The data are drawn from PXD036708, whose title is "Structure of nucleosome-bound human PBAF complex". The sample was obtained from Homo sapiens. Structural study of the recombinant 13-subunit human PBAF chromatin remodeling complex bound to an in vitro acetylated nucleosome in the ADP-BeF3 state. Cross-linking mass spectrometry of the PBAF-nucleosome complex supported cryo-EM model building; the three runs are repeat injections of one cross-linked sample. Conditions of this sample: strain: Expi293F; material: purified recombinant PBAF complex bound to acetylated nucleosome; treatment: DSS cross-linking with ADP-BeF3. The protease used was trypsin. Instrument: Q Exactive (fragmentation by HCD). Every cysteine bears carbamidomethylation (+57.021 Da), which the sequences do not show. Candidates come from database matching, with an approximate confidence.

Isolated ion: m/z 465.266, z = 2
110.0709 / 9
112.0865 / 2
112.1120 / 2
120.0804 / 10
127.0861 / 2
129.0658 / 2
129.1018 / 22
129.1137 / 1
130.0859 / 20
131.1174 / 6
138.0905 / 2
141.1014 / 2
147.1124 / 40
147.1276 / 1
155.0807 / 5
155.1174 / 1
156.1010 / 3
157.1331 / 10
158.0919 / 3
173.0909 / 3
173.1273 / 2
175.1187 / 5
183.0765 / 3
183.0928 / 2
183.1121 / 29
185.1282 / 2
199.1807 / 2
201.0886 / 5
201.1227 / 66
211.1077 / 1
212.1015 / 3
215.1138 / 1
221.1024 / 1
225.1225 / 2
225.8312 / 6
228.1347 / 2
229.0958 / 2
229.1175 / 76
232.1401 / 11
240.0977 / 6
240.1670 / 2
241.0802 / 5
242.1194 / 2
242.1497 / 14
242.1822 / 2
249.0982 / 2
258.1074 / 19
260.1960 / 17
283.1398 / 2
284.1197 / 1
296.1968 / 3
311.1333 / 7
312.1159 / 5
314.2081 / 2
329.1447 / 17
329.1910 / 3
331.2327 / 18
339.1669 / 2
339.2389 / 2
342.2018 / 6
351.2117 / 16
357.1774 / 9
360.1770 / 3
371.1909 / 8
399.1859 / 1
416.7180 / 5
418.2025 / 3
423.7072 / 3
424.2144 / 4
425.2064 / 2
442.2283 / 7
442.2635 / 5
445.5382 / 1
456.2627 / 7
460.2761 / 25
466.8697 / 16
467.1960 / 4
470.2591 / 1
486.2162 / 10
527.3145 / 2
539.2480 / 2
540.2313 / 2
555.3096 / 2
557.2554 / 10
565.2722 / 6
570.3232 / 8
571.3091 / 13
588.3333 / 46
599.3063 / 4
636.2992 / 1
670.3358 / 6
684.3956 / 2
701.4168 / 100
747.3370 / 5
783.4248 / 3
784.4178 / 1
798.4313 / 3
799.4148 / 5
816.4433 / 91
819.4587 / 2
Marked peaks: {"y1-H2O": 129.1018, "y1-NH3": 130.0859, "y1": 147.1124, "int(AL-CO)": 157.1331, "int(AL)": 185.1282, "a2": 201.1227, "b2-H2O": 211.1077, "b2": 229.1175, "int(QE-H2O)": 240.0977, "int(IQ)": 242.1497, "int(QE)": 258.1074, "y2": 260.1960, "int(QEA-H2O)": 311.1333, "a3": 314.2081, "int(QEA)": 329.1447, "y3": 331.2327, "b3": 342.2018, "y6++": 351.2117, "int(DIQ)": 357.1774, "int(IQE)": 371.1909, "int(IQEA)": 442.2283, "y4-H2O": 442.2635, "parent-H2O++": 456.2627, "y4": 460.2761, "b4": 470.2591, "int(DIQE)": 486.2162, "y5-H2O": 570.3232, "y5-NH3": 571.3091, "y5": 588.3333, "b5": 599.3063, "b6": 670.3358, "y6-NH3": 684.3956, "y6": 701.4168, "b7": 783.4248, "y7-H2O": 798.4313, "y7-NH3": 799.4148, "y7": 816.4433}
Leading candidate: LDIQEALK (99%)
Modifications: none
Chemical formula: C41H72N10O14
Calculated mass: 928.5229 Da
Bonds covered: 7 of 7
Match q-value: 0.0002
Protein: SWI/SNF-related matrix-associated actin-dependent regulator of chromatin subfamily D member 1 (SMARCD1, Q96GM5)
Position in protein: 166-173
Organism: Homo sapiens